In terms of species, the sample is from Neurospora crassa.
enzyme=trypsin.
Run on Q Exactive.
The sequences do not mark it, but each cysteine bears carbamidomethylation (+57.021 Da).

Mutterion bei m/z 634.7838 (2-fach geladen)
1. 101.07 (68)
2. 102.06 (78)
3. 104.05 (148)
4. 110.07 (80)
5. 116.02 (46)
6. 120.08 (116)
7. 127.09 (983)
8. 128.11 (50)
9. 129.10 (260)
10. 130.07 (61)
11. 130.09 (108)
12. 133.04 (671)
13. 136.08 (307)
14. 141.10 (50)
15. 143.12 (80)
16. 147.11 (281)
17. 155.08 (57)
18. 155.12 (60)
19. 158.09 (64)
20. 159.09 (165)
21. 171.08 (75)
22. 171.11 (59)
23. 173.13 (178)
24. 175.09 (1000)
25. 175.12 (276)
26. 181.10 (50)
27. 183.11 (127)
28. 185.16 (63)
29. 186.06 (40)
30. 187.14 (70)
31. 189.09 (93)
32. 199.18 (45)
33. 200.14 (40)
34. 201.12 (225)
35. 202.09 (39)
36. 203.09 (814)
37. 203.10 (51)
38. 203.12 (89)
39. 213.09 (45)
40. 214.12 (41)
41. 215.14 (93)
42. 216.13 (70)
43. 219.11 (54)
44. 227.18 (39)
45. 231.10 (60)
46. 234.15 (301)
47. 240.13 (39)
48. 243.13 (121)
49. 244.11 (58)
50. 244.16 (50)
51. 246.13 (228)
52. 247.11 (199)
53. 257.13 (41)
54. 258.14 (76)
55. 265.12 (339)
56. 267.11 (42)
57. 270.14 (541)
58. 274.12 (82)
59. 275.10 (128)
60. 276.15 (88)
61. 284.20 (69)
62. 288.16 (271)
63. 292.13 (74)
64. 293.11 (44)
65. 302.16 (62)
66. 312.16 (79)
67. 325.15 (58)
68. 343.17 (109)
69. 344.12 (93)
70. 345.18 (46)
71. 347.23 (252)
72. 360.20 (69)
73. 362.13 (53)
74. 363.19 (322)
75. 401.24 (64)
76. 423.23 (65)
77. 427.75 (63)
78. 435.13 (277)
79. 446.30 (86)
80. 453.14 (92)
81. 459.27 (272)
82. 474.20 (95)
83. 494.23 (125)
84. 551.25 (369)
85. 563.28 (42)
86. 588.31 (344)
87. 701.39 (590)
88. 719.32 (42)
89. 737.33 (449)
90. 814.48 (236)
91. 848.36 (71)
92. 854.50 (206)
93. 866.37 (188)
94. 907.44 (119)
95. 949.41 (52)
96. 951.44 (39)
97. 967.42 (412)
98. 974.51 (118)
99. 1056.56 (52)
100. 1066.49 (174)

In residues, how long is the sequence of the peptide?
Peptide length = 11 residues.

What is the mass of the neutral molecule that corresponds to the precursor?
1267.553 Da = 2 × (m/z − 1.00728).

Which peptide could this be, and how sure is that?
1. AMVTEWGMSEK: 99%

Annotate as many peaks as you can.
imm E: 102.06
imm M: 104.05
y1-18: 129.10
y1-17: 130.09
y1: 147.11
imm W: 159.09
a2: 175.09
b2: 203.09
y2-18: 258.14
y2: 276.15
b3: 302.16
y3-18: 345.18
y3: 363.19
internal TEWG: 474.20
y4: 494.23
y5: 551.25
y6-18: 719.32
y6: 737.33
y7-18: 848.36
y7: 866.37
y8-18: 949.41
y8: 967.42
y9: 1066.49

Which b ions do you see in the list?
b2 and b3.

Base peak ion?
m/z 175.09 corresponds to a2, i.e. the first 2 residues (AM), charge 1+, minus CO.